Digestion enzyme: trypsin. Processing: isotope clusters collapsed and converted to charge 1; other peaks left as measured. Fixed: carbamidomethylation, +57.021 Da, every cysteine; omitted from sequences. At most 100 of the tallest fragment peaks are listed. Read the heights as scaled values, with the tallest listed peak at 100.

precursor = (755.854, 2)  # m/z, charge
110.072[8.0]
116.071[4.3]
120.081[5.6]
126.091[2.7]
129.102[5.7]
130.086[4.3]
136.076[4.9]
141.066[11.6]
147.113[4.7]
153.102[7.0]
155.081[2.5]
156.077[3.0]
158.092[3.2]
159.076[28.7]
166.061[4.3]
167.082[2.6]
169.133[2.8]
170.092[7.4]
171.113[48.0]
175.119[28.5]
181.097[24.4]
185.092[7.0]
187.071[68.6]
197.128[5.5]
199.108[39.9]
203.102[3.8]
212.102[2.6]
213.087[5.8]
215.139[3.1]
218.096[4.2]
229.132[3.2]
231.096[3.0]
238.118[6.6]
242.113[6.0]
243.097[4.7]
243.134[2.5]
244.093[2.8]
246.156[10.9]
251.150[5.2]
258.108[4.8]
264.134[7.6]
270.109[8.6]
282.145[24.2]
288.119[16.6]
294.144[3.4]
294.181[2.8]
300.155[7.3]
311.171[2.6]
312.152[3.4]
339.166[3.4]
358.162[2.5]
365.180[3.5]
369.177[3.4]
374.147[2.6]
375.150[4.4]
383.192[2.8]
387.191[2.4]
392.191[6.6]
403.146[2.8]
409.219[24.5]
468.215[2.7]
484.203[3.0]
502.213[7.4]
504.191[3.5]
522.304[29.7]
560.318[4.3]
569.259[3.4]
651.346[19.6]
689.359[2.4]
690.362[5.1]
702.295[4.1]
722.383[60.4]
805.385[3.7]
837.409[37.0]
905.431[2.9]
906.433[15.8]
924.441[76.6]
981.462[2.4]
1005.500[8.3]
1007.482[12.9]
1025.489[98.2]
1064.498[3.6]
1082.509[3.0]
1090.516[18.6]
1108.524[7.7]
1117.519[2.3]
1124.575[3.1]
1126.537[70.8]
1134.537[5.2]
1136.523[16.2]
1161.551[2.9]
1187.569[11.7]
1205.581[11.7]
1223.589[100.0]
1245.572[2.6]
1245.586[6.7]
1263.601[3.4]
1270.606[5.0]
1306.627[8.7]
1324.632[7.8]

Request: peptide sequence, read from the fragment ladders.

Precursor: m/z 755.854; charge: 2+; neutral mass: 1509.693 Da.

y series from the C-terminal end, starting value H2O + H+ (19.018):
y1 175.119: +156.101 = R
y2 246.156: +71.037 = A
y3 409.219: +163.063 = Y
y4 522.304: +113.085 = L/I
y5 651.346: +129.042 = E
y6 722.383: +71.037 = A
y7 837.409: +115.026 = D
y8 924.441: +87.032 = S
y9 1025.489: +101.048 = T
y10 1126.537: +101.048 = T
y11 1223.589: +97.052 = P
y12 1324.632: +101.043 = T
From: last y ion; to: whole peptide (MH+); difference: 186.07 = a gap (could be W, or A + D, or E + G, in either order)

b ladder as read from the N-terminus, with a proton (1.007) as the base:
b? 187.071: +186.064 = a gap (could be W, or A + D, or E + G, in either order)
b? 288.119: +101.048 = T

That gives [gap 186.064]TPTTSDAELYAR; these steps do not settle the rest. Read L as L or I.

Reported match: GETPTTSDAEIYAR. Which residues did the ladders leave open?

186.064: GE, 186.064 by calculation
Peptide mass: 1509.695 Da (calculated).

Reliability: very high
Ions assigned: imm Y (136.08) | y1-17 (158.09) | a2 (159.08) | TP-28 internal (171.11) | y1 (175.12) | TP-18 internal (181.10) | TT-18 internal (185.09) | b2 (187.07) | TP internal (199.11) | TT internal (203.10) | ET-18 internal (213.09) | EI-28 internal (215.14) | y2-17 (229.13) | ET internal (231.10) | EI internal (243.13) | y2 (246.16) | b3-18 (270.11) | TPT-18 internal (282.15) | b3 (288.12) | TPT internal (300.16) | TSDA internal (375.15) | y3-17 (392.19) | SDAE internal (403.15) | y3 (409.22) | PTTSD internal (502.21) | y4 (522.30) | b6-18 (569.26) | y5 (651.35) | y6 (722.38) | y7 (837.41) | y8-18 (906.43) | y8 (924.44) | y9-18 (1007.48) | y9 (1025.49) | y10-18 (1108.52) | y10 (1126.54) | y11-18 (1205.58) | y11 (1223.59) | y12-18 (1306.63) | y12 (1324.63)